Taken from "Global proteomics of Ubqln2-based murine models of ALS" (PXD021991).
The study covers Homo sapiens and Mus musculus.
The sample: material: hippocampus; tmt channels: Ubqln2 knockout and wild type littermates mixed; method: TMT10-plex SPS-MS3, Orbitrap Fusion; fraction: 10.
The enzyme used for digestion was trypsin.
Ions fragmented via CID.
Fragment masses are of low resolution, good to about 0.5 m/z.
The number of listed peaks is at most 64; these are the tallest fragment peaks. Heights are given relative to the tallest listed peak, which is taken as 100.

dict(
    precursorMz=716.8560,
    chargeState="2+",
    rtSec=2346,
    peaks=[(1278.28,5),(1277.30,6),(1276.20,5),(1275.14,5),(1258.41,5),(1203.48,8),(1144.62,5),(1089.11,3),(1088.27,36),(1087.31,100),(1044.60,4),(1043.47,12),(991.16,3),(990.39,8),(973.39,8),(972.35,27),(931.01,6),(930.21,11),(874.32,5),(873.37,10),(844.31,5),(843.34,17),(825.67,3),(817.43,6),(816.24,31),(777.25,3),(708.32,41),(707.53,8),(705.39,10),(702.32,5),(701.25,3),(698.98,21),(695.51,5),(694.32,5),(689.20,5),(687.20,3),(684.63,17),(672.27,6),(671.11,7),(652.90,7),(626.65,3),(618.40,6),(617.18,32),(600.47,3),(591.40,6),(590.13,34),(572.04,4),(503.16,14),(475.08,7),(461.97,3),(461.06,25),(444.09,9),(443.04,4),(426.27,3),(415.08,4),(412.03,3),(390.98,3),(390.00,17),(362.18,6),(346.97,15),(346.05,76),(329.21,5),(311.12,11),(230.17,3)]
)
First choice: (+229.16)-C(+57.02)LSPEGVN(+0.98)GNR - 0.90 / (+229.16)-C(+57.02)ISPEGVN(+0.98)GNR - 0.10
Error: -0.3 ppm
Share of listed intensity explained: 66%
Backbone bonds with an ion: 9 of 10
Neutral mass: 1431.697 Da
Order not shown by the fragments: G9-N10
Labelled peaks (best match):
- 1087.31: b8
- 346.05: y3
- 1088.27: b8+i
- 590.13: b3
- 617.18: y6
- 816.24: b5
- 972.35: b7
- 461.06: y4
- 843.34: y8
- 390.00: b1
- 503.16: b2
- 1043.47: y10
- 930.21: y9
- 873.37: b6
- 444.09: y4-NH3
- 973.39: b7+i
- 475.08: a2
- 362.18: a1
- 817.43: b5+i
- 931.01: y9+i
- 844.31: y8+i
- 1258.41: b10
- 874.32: b6+i
- 443.04: y4-H2O
- 1044.60: y10+i
- 461.97: y4+i
- 390.98: b1+i
- 687.20: b4